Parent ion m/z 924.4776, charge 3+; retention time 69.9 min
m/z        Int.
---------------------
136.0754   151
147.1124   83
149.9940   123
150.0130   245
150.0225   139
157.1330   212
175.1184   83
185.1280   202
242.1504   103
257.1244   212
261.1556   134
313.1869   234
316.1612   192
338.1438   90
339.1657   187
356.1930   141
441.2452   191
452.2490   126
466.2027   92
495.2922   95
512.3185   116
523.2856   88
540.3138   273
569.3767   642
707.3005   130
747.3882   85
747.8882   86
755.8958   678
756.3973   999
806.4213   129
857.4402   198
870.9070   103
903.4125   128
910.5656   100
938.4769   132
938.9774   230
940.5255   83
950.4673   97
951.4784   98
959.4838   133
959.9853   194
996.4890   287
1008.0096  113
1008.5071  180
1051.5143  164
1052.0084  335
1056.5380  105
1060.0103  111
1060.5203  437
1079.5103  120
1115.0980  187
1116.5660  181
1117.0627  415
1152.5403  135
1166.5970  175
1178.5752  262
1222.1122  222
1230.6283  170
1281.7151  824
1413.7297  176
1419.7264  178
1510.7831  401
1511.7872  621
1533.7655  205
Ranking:
- ALQQVIQDYTTPPNEELSRDLVNK, probability 90%
Monoisotopic mass: 2770.4137 Da; Error: -1.0 ppm; Explained intensity: 48%; Bond coverage: 11 of 23; Source protein: Translation initiation factor eIF2B subunit delta (EIF2B4, Q9UI10); Position in protein: 232-255; Species: Homo sapiens; Precursor neutral mass: 2770.411 Da; Residues whose order the peaks leave open: A1-L2, Q7-D8, Y9-T10, P13-V22
Annotation: 147.11 y1 | 261.16 y2 | 1413.73 y12 | 1510.78 y13 | 755.90 y13 2+ | 806.42 y14 2+ | 938.48 y16 2+ | 1060.01 y18 2+ | 1116.57 y19 2+ | 185.13 b2 | 313.19 b3 | 441.25 b4 | 540.31 b5 | 747.39 y13-NH3 2+ | 1051.51 y18-NH3 2+ | 523.29 b5-NH3 | 157.13 a2 | 512.32 a5 | 356.19 int QQV | 136.08 Imm-Y | 747.89 y13-NH3 2+ M+1 | 756.40 y13 2+ M+1 | 938.98 y16 2+ M+1 | 1052.01 y18-NH3 2+ M+1 | 1117.06 y19 2+ M+1 | 1511.79 y13 M+1

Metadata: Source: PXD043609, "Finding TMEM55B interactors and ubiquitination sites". The specimen is from Homo sapiens. Conditions of this sample: strain: U2OS; material: cells; genotype: overexpression of TMEM55B-GFP; extract: GFP immunoprecipitation, gel bands. Proteins were digested with trypsin. Mass spectrometer: Orbitrap Fusion Lumos. Fragmentation method: HCD.